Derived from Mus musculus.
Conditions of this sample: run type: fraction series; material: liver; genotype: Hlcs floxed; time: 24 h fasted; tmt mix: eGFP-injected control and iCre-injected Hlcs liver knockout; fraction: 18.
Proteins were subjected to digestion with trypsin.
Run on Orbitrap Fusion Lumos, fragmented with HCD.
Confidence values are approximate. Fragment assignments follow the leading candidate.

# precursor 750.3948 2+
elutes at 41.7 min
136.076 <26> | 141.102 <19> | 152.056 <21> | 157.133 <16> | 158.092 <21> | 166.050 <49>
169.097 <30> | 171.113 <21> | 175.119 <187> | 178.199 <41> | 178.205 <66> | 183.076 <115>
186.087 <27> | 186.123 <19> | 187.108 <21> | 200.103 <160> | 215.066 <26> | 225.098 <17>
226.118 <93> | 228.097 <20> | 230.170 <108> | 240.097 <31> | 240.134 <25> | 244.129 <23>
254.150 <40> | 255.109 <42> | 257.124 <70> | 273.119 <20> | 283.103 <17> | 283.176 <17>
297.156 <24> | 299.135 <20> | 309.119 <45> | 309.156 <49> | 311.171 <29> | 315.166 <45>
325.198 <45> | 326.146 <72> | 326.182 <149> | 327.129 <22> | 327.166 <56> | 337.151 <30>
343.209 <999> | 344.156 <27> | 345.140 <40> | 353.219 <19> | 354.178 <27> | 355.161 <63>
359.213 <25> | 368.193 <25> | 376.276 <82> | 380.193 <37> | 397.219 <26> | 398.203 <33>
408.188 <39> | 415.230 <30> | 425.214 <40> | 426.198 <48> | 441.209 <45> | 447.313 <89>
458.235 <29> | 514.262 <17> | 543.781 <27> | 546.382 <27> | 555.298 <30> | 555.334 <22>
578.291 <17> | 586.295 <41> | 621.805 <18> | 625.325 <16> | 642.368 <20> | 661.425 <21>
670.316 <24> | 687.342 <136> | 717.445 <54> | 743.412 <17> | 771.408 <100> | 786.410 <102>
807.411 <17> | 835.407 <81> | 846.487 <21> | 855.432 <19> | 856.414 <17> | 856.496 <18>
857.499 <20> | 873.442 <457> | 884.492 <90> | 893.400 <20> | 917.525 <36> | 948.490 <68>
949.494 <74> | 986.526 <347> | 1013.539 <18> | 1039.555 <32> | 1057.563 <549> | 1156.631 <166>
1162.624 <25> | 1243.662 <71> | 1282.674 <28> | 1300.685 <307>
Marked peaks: {"343.209": "y3+", "1057.563": "y10+", "873.442": "y8+", "986.526": "y9+", "1300.685": "y13+", "175.119": "y1+", "1156.631": "y11+", "200.103": "b2+", "326.182": "y3-NH3+", "687.342": "y6+", "183.076": "b2-NH3+", "786.410": "y7+", "226.118": "int GSV-H2O", "326.146": "b4-H2O+", "1243.662": "y12+", "257.124": "b3+", "426.198": "b5-NH3+", "315.166": "int GSVA", "441.209": "y4-NH3+", "325.198": "y3-H2O+", "255.109": "int QGS-H2O", "586.295": "y5+", "425.214": "b5-H2O+", "345.140": "int TQD", "1039.555": "y10-H2O+", "240.097": "b3-NH3+", "169.097": "int PA", "458.235": "y4+", "1282.674": "y13-H2O+", "186.087": "int QG", "344.156": "b4+", "670.316": "y6-NH3+", "244.129": "int GSV", "327.129": "b4-NH3+", "158.092": "y1-NH3+", "187.108": "int SV", "171.113": "int VA", "273.119": "int QGS", "141.102": "int PA-CO", "855.432": "y8-H2O+", "856.414": "y8-NH3+", "514.262": "b6+"}
Ranking:
* AQGSVALSVTQDPAR (confidence 99%)
Modifications: none; Theoretical neutral mass: 1498.7740 Da; Error: +0.7 ppm; Share of listed intensity explained: 69%; Bond coverage: 12 of 14; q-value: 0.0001; Source protein: 3-hydroxyanthranilate 3,4-dioxygenase (Haao, Q78JT3); Location: 267-281; Organism: Mus musculus; Neutral mass: 1498.775 Da